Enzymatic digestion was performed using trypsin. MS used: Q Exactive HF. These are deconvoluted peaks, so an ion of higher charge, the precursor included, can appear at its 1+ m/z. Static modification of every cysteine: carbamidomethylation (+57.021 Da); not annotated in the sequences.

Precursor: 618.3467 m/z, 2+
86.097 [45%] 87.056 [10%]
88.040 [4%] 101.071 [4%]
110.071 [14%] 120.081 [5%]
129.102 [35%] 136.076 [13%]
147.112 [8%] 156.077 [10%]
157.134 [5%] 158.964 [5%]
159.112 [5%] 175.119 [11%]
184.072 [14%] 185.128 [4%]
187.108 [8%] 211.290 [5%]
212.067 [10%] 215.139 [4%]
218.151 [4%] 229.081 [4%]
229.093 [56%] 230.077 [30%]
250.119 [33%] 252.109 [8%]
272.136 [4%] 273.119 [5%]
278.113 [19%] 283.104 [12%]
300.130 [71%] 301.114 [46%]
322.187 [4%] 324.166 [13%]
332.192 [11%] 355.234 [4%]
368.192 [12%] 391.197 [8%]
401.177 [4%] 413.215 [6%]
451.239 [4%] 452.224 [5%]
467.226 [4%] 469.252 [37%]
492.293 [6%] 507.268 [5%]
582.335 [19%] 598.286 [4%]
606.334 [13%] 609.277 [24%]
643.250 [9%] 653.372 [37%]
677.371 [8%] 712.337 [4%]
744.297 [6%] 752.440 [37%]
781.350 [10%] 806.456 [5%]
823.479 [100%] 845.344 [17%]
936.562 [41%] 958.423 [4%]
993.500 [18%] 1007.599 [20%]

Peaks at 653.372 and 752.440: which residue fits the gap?
The difference is 99.068, which corresponds to valine (V), residue mass 99.068.

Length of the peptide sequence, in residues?
Its length is 12 residues.

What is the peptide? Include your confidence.
NNAIAVAIHNAK
Confidence: 0.99

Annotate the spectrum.
m/z 86.10: immonium L/I
m/z 87.06: a1
m/z 110.07: immonium H
m/z 129.10: y1-H2O
m/z 147.11: y1
m/z 157.13: internal-AI-CO
m/z 185.13: internal-AI
m/z 212.07: b2-NH3
m/z 218.15: y2
m/z 229.09: b2
m/z 252.11: internal-HN
m/z 272.14: a3
m/z 283.10: b3-NH3
m/z 300.13: b3
m/z 322.19: internal-AIH
m/z 332.19: y3
m/z 355.23: internal-AIAV
m/z 413.22: b4
m/z 451.24: y4-H2O
m/z 452.22: y4-NH3
m/z 467.23: b5-NH3
m/z 469.25: y4
m/z 582.34: y5
m/z 653.37: y6
m/z 752.44: y7
m/z 806.46: y8-NH3
m/z 823.48: y8
m/z 936.56: y9
m/z 1007.60: y10

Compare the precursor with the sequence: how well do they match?
The mass error is +0.5 ppm, as the calculated m/z is 618.3464.

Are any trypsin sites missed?
Count: 0.

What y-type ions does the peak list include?
y1, y2, y3, y4, y5, y6, y7, y8, y9 and y10.